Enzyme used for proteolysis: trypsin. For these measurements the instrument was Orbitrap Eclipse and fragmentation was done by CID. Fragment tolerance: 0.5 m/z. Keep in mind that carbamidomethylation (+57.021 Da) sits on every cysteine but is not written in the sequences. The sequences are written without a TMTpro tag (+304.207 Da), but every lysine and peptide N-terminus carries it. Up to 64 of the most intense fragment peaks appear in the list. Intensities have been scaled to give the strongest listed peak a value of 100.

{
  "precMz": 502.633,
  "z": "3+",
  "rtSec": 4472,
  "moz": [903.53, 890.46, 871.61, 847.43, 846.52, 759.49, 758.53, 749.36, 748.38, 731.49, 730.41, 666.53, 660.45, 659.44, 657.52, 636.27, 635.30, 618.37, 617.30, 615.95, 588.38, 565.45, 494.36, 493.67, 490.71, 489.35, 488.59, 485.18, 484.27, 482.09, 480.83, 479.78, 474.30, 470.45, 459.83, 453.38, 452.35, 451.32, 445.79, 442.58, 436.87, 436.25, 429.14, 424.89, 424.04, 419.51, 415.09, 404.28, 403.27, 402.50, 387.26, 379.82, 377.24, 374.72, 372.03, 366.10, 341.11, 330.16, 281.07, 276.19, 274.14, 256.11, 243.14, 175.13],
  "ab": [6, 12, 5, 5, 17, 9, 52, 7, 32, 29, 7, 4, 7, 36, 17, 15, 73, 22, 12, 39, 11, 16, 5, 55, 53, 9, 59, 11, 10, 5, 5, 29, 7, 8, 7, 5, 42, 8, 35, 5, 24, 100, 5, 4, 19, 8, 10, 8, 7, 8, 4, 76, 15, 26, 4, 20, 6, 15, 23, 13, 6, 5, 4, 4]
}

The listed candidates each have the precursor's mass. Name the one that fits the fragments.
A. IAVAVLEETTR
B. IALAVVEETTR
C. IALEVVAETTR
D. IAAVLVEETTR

IAVAVLEETTR, choice A.

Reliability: confident
Ion assignments:
175.13: y1
276.19: y2
374.72: y6++
377.24: y3
379.82: b5++
436.25: b6++
459.83: y8++
565.45: b8++
588.38: b3
615.95: b9++
617.30: y5-H2O
635.30: y5
636.27: y5 isotope
657.52: b10-H2O++
659.44: b4
660.45: b4 isotope
666.53: b10++
730.41: y6-H2O
748.38: y6
749.36: y6 isotope
758.53: b5
759.49: b5 isotope
871.61: b6